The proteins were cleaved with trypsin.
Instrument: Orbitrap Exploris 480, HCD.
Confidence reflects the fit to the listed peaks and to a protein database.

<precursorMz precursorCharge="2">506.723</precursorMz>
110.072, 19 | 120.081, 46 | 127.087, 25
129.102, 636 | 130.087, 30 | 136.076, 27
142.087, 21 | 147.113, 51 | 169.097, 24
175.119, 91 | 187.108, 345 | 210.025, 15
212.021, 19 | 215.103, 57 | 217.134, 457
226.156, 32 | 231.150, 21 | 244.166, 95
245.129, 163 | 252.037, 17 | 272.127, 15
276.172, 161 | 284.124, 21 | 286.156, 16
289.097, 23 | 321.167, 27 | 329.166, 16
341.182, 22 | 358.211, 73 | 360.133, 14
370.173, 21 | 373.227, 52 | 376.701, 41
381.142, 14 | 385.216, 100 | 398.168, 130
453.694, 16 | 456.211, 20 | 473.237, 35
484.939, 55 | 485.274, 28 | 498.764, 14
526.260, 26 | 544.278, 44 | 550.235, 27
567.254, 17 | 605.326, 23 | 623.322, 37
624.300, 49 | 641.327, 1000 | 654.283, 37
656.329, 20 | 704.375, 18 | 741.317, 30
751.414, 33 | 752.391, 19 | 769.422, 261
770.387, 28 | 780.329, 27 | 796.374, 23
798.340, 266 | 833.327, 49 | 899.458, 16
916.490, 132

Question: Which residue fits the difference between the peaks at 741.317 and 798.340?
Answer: The distance between the peaks is 57.023, which fits the residue mass of glycine (G), 57.021.

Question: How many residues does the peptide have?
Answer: Its length is 9 residues.

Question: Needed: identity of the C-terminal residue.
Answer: That is arginine (R).

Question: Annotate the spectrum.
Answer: 175.119 (y1), 567.254 (y4), 654.283 (y5), 741.317 (y6), 798.340 (y7), 215.103 (b2), 272.127 (b3), 780.329 (y7-H2O), 187.108 (a2), 136.076 (imm Y)

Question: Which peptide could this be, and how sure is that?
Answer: DVGSSNYDR (prob. 99%)
Likely also present: PFKPADNPK, charge 2, m/z 507.28; its peaks: 147.113 (y1), 244.166 (y2), 245.129 (b2), 358.211 (y3), 373.227 (b3), 473.237 (y4), 544.278 (y5), 641.327 (y6), 769.422 (y7), 770.387 (b7), 916.490 (y8)